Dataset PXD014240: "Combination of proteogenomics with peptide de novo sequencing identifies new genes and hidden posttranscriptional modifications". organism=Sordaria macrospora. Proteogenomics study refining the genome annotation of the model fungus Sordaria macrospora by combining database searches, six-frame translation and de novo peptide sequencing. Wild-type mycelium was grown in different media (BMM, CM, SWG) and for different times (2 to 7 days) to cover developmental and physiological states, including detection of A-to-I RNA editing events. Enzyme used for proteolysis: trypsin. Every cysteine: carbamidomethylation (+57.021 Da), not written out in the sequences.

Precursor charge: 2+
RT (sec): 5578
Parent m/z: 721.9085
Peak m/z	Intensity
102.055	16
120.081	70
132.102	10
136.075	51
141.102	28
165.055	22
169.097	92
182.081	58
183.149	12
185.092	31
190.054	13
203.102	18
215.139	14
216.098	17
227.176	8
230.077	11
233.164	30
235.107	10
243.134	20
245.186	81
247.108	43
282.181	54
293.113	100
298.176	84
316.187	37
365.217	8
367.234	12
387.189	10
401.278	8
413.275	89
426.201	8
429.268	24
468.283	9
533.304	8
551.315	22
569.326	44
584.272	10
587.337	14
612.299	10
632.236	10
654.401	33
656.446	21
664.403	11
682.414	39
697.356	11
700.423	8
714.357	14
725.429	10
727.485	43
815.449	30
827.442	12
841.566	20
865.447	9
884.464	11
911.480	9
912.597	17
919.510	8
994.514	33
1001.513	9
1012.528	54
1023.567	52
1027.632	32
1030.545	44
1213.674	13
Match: TTLLGTIDSQPALL
Match confidence: 99%
Modified residues: none
Molecular formula: C64H111N15O22
Calculated monoisotopic mass: 1441.8028 Da
Mass error: -0.3 ppm
Neutral mass: 1441.802 Da
Termini: one end was not made by the enzyme
Order taken from the database: G5-T6, S9-Q10, P11-A12
Peak annotations:
y1	132.10
b2-H2O	185.09
b2	203.10
y2-H2O	227.18
y2	245.19
internal PAL	282.18
b3-H2O	298.18
b3	316.19
internal GTID	387.19
a4	401.28
y4	413.28
b4	429.27
b5-H2O	468.28
b6-H2O	569.33
b6	587.34
b7-H2O	682.41
b7	700.42
b8	815.45
b9-H2O	884.46
b10-H2O	1012.53
b10	1030.55